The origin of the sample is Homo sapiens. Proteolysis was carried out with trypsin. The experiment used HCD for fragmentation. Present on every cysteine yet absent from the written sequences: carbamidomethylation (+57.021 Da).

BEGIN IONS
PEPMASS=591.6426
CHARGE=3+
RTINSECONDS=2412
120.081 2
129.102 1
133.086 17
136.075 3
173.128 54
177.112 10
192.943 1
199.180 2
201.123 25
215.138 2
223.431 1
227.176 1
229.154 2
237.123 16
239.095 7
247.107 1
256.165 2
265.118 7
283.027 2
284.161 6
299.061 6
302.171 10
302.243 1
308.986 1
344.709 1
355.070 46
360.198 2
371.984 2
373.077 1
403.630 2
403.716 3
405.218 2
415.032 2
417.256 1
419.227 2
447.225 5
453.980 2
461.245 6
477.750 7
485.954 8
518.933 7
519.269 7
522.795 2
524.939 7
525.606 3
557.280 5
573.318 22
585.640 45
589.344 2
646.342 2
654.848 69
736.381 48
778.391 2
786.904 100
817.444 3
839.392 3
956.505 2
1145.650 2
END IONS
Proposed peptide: SLTYYTNLQ[+0.9840]VKTGQR (fair, 80%) / SLTYYTN[+0.9840]LQVKTGQR (speculative, 20%)
The fragments leave the site open.
Protein: Mechanosensitive cation channel TMEM63A (TMEM63A, O94886)
Location: 282-296
Taxon: Homo sapiens
Neutral mass: 1771.906 Da
Ions assigned for the first candidate:
| m/z | ion |
|---|---|
| 136.075 | immonium Y |
| 173.128 | a2 |
| 201.123 | b2 |
| 215.138 | LT internal |
| 237.123 | TY-CO internal |
| 247.107 | TY-H2O internal |
| 265.118 | TY internal |
| 284.161 | b3-H2O |
| 302.171 | b3 |
| 344.709 | y6++ |
| 360.198 | y3 |
| 447.225 | b4-H2O |
| 461.245 | y4 |
| 522.795 | y9++ |
| 524.939 | y13+++ |
| 573.318 | y10++ |
| 585.640 | precursor-H2O+++ |
| 589.344 | y5 |
| 646.342 | y11-NH3++ |
| 654.848 | y11++ |
| 736.381 | y12++ |
| 778.391 | y13-NH3++ |
| 786.904 | y13++ |
| 817.444 | y7 |